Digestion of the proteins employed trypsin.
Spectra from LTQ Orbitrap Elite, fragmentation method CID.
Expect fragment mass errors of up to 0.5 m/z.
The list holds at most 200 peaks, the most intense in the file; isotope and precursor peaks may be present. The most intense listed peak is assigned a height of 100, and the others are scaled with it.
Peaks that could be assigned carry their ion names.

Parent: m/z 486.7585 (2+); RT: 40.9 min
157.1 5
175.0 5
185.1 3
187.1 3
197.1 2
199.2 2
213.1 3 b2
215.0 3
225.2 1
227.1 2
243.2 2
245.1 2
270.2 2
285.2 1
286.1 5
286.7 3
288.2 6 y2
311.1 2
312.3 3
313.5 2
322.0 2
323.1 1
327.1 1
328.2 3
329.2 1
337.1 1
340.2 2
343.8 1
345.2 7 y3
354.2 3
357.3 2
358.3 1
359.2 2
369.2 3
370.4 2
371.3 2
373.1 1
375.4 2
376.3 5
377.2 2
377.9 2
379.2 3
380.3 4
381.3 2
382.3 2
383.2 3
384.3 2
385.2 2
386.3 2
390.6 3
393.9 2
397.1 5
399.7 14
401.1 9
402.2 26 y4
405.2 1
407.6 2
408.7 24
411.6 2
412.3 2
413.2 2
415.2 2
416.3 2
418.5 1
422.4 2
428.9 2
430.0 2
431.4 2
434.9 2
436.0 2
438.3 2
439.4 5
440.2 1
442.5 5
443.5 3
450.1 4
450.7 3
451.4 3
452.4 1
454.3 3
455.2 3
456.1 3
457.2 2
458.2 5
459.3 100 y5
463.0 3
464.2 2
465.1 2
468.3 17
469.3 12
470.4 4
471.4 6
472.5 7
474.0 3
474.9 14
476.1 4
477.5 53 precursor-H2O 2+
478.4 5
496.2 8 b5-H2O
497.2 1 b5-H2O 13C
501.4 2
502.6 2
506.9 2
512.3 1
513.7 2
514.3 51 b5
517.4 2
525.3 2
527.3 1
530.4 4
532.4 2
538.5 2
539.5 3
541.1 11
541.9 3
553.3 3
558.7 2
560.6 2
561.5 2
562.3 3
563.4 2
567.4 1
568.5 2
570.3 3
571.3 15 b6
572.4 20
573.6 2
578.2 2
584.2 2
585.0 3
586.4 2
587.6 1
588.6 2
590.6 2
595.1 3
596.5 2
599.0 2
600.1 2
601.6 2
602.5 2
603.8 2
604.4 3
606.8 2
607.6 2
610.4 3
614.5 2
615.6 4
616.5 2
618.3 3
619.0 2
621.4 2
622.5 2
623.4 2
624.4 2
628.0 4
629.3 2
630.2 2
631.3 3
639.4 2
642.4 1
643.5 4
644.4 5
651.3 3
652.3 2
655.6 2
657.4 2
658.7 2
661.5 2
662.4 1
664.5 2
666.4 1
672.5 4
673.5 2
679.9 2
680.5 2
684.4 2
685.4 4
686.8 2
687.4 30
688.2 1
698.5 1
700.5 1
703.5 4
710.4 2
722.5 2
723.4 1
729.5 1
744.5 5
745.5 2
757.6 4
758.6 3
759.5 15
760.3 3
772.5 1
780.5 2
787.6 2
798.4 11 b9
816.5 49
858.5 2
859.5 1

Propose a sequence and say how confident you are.
IVGEDGGGLR
Reliability: 99%

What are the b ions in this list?
b2, b5, b6 and b9.

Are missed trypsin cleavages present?
No missed sites.

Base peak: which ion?
The identity of the m/z 459.3 peak is y5: the last 5 residues (GGGLR), charge 1+.